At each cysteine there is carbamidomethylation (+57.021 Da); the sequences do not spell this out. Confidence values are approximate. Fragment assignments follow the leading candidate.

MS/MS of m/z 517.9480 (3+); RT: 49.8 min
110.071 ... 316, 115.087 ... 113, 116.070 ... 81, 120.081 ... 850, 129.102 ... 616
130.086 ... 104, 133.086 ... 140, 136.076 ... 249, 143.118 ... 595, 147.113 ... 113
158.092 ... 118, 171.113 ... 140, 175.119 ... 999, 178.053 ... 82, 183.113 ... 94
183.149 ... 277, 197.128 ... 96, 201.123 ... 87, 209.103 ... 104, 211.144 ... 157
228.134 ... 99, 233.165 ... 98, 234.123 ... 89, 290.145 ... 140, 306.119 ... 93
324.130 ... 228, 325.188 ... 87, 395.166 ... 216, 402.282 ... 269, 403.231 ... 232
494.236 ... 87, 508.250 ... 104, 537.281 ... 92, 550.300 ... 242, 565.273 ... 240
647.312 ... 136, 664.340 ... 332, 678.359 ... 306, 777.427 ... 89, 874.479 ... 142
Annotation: 175.119: y1, 290.145: y2, 403.231: y3, 550.300: y4, 664.340: y5, 777.427: y6, 874.479: y7, 171.113: b2, 494.236: b5, 565.273: b6, 678.359: b7, 158.092: y1-NH3, 647.312: y5-NH3, 143.118: a2, 537.281: a6, 183.149: internal LP-CO, 209.103: internal HA, 211.144: internal LP, 228.134: internal LN, 324.130: internal ADH, 325.188: internal PLN, 395.166: internal ADHA, 110.071: imm H, 120.081: imm F
Putative IDs:
1. AVADHALPLNFLDR (99%)
Elemental formula: C70H110N20O20 | Calculated monoisotopic mass: 1550.8205 Da | Precursor error: +1.1 ppm | Cleavages seen: 10 of 13 | Residues whose order the peaks leave open: A1-V2, A3-H5

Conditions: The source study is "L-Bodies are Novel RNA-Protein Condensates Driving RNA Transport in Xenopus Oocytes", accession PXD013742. Source species: Xenopus laevis. Sample conditions: material: oocyte lysate, cross-linked, size-exclusion void-volume fractions; time: stage II oocyte. The proteins were cleaved with trypsin. Spectra from Q Exactive.